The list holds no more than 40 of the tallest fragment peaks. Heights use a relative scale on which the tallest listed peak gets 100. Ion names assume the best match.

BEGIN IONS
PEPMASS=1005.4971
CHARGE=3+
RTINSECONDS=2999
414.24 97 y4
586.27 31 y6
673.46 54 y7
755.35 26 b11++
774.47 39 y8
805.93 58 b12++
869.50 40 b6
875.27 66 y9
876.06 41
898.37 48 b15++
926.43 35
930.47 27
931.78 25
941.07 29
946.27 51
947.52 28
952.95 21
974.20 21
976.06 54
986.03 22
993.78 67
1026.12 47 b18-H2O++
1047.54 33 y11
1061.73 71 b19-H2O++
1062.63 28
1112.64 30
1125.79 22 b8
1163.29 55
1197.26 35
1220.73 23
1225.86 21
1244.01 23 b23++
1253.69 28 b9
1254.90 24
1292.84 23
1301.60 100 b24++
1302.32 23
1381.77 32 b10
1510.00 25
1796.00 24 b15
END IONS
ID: [TMT6plex]-TGPQQQQQQQQTGGATATATTSGDPAAR
P(correct): 0.90
Chemical formula: C118[13C]4H201N40[15N]O48 | Precursor error: +1.4 ppm | Species: Paratrimastix pyriformis

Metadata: The sample analysed here came from Paratrimastix pyriformis. Sample conditions: material: cells; tmt channels: differential centrifugation subcellular fractions (LOPIT). Protein digestion was performed with trypsin. Note that the data were acquired on Orbitrap Fusion with CID fragmentation. The fragment scans are low resolution (about ±0.5 m/z).